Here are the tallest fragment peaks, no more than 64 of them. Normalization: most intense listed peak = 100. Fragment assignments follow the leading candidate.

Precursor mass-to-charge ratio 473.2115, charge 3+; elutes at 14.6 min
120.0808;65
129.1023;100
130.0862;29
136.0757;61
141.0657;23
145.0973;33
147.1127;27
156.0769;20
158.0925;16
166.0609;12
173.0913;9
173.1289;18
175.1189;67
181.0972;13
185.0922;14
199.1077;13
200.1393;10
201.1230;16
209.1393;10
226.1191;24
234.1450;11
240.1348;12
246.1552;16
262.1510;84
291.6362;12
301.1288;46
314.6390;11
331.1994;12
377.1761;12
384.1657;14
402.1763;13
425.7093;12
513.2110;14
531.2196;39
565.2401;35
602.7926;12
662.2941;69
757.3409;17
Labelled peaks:
136.0757,imm Y
158.0925,y1-NH3
175.1189,y1
226.1191,internal PQ
262.1510,y2
301.1288,b2
314.6390,b5 2+
377.1761,y3
384.1657,b3-H2O
402.1763,b3
513.2110,b4-H2O
531.2196,b4
565.2401,y5
662.2941,y6
Ranked matches:
#1 YHTEPQPGMDSR | 99%
PTMs: none
Precursor mass error: +2.4 ppm
Protein match: Choline dehydrogenase, mitochondrial (Chdh, Q8BJ64)
Cleavage: one end was not made by the enzyme
Order taken from the database: Y1-H2, G8-M9

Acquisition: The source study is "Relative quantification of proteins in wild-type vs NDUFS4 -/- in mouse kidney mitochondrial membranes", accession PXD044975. Biological source: Mus musculus. Sample conditions: material: kidney mitochondrial membranes; genotype: Ndufs4 knockout (-/-); health: Leigh syndrome model; time: age 4-5 weeks. Proteins were proteolysed with trypsin. MS/MS on Q Exactive HF, fragmentation by HCD.